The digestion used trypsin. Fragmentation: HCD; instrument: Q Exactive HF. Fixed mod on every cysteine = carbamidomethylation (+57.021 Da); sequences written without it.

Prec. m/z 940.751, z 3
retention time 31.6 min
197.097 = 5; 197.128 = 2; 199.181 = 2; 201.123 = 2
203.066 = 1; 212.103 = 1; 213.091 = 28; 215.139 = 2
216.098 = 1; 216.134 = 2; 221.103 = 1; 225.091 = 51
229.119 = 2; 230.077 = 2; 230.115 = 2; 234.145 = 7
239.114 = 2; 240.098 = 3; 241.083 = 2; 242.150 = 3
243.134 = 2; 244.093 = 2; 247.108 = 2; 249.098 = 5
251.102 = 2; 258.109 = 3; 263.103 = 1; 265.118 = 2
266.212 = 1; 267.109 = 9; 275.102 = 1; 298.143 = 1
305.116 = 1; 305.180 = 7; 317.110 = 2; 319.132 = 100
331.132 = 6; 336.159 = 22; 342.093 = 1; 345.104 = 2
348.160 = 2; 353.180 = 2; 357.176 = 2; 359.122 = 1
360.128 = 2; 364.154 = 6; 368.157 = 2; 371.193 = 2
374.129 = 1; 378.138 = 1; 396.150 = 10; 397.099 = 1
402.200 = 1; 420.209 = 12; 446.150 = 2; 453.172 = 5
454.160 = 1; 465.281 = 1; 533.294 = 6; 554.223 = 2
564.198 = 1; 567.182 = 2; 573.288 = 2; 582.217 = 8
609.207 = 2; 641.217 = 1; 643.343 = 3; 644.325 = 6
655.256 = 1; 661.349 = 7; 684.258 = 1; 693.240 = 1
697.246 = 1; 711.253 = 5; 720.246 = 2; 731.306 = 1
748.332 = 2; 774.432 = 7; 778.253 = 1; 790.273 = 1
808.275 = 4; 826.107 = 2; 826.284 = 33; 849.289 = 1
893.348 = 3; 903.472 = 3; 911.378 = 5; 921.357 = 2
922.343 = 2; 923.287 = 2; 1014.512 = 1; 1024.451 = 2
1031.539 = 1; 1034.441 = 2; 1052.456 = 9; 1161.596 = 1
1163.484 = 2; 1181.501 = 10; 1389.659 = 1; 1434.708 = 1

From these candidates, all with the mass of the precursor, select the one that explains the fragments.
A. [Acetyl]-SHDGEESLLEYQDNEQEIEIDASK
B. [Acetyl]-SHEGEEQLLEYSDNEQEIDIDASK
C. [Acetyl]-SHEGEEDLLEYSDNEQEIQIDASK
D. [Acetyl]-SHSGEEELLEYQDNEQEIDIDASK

Answer: C

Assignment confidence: very high
Peak labels:
216.134: y2-H2O
234.145: y2
239.114: a2
249.098: b2-H2O
267.109: b2
305.180: y3
317.110: int(SDN)
353.180: int(QEI-H2O)
357.176: int(QID)
359.122: int(DNE)
368.157: a3
371.193: int(QEI)
378.138: b3-H2O
396.150: b3
402.200: y4-H2O
420.209: y4
446.150: int(SDNE)
453.172: b4
533.294: y5
554.223: a5
564.198: b5-H2O
582.217: b5
643.343: y6-H2O
644.325: y6-NH3
661.349: y6
693.240: b6-H2O
711.253: b6
774.432: y7
808.275: b7-H2O
826.284: b7
903.472: y8
921.357: b8-H2O
1014.512: y9-NH3
1031.539: y9
1034.441: b9-H2O
1052.456: b9
1163.484: b10-H2O
1181.501: b10
1389.659: y12